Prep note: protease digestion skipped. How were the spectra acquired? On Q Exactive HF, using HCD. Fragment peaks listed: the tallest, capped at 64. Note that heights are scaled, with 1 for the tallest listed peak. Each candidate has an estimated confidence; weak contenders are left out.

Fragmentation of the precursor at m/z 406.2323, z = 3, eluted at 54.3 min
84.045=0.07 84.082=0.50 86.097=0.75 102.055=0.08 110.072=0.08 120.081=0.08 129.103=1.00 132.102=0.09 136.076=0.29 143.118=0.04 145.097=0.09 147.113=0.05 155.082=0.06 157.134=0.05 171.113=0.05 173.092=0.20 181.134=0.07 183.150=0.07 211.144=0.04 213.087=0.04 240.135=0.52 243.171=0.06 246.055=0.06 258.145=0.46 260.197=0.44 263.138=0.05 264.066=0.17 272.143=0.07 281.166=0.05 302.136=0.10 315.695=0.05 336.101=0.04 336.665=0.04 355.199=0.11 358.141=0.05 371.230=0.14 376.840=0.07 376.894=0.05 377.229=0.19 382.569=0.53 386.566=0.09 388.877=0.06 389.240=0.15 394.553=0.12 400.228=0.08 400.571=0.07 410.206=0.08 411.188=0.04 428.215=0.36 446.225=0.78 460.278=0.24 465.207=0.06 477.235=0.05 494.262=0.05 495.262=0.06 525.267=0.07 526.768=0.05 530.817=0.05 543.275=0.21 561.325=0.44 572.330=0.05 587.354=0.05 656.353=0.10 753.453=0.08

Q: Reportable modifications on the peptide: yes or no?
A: No reportable modification.

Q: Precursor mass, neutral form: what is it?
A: Applying (m/z − 1.00728) × 3 yields 1215.675 Da.

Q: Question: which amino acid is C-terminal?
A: Leucine or isoleucine, i.e. L/I.

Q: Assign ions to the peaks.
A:
132.102 → y1 +L
260.197 → y2 +K
389.240 → y3 +E
460.278 → y4 +A
561.325 → y5 +T
281.166 → y5 2+
258.145 → b2 +KE
446.225 → b4 +TS
543.275 → b5 +P
272.143 → b5 2+
243.171 → y2-NH3
371.230 → y3-H2O
753.453 → y7-H2O
377.229 → y7-H2O 2+
240.135 → b2-H2O
428.215 → b4-H2O
525.267 → b5-H2O
263.138 → b5-H2O 2+
400.228 → precursor-H2O 3+
145.097 → internal-TA-CO
155.082 → internal-TA-H2O
173.092 → internal-TA
183.150 → internal-PL-CO
211.144 → internal-PL
302.136 → internal-TAE
84.045 → immonium E-H2O
84.082 → immonium K-NH3
86.097 → immonium L/I
102.055 → immonium E

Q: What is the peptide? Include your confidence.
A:
#1 KETSPLTAEKL [near certain]

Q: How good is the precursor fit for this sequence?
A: The m/z should be 406.2310 in theory, so the error is +3.3 ppm.

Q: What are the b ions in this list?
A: b2, b4 and b5.

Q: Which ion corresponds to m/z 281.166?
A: For m/z 281.166, the assignment is y5 2+: the last 5 residues (TAEKL), charge 2+.